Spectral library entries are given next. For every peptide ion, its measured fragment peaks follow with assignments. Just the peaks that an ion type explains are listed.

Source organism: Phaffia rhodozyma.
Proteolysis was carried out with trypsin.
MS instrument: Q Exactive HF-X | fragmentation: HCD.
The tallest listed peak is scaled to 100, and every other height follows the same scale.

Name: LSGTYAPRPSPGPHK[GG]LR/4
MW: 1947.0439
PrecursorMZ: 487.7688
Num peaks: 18
110.071 20 imm H
136.076 56 imm Y
173.128 40 a2
175.119 70 y1
201.123 26 b2
240.134 23 b3-H2O
258.145 77 b3
341.193 21 internal RPS
459.767 19 y7++
530.627 33 y13+++
564.311 25 y14+++
583.316 38 y15+++
612.327 24 y16+++
678.386 100 y11++
713.901 63 y12++
714.402 64 y12++ iso1
795.435 65 y13++
795.937 74 y13++ iso1
ID confidence: 99%

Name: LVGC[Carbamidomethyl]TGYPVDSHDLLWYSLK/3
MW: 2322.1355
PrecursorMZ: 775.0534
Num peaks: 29
129.102 6 y1-H2O
133.043 5 imm C(cam)
136.076 13 imm Y
147.113 8 y1
185.165 100 a2
213.160 32 b2
218.059 8 internal GC[Carbamidomethyl]
260.197 6 y2
270.181 8 b3
312.155 7 internal PVD
319.107 5 internal GC[Carbamidomethyl]T
347.228 13 y3
376.128 4 internal GC[Carbamidomethyl]TG
510.292 12 y4
631.332 4 y10++
688.845 5 y11++
696.371 12 y5
786.906 52 y13++
809.455 6 y6
868.438 7 y14++
896.948 9 y15++
922.539 6 y7
947.470 9 b9
1037.567 8 y8
1055.999 11 y18++
1174.626 4 y9
1261.657 7 y10
1376.684 9 y11
1572.804 27 y13
ID confidence: 99%